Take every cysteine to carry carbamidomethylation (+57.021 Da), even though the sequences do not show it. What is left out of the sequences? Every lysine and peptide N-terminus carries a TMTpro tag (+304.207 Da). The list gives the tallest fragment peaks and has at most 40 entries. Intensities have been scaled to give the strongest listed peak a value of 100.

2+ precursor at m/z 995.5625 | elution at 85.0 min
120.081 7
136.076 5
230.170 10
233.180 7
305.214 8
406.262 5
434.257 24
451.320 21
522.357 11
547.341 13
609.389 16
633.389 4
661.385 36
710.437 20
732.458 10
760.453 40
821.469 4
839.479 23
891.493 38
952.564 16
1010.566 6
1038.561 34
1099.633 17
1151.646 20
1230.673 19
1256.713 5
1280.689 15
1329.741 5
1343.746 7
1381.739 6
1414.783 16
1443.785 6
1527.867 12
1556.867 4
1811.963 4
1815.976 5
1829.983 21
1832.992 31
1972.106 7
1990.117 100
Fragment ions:
451.320	y1 +K
522.357	y2 +A
609.389	y3 +S
710.437	y4 +T
839.479	y5 +E
952.564	y6 +I
1099.633	y7 +F
1230.673	y8 +M
1329.741	y9 +V
1443.785	y10 +N
1556.867	y11 +L
434.257	b1 +E
547.341	b2 +L
661.385	b3 +N
760.453	b4 +V
891.493	b5 +M
1038.561	b6 +F
1151.646	b7 +I
1280.689	b8 +E
1381.739	b9 +T
821.469	y5-H2O
406.262	a1
633.389	a3
732.458	a4
1010.566	a6
1990.117	p
120.081	imm F
305.214	cleaved tag
Likeliest peptide: ELNVMFIETSAK
ID confidence: 99%
Alternatives: -
PTMs: only the fixed ones | Calculated monoisotopic mass: 1989.1102 Da | Precursor error: +0.1 ppm | Intensity explained: 80% | Cleavages seen: 11 of 11 | Residues whose order the peaks leave open: none

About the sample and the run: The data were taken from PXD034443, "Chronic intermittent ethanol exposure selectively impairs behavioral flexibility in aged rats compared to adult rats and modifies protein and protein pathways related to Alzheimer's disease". The sample analysed here came from Rattus norvegicus. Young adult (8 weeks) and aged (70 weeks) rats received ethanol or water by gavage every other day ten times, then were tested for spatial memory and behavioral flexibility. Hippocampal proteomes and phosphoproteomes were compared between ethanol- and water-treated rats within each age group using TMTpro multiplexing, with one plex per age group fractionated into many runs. Recorded for this sample: material: hippocampus; time: aged (70 weeks old at start); tmt mix: ethanol gavage and water gavage rats; fraction: 6. For digestion, trypsin was used. Instrument used: Q Exactive HF.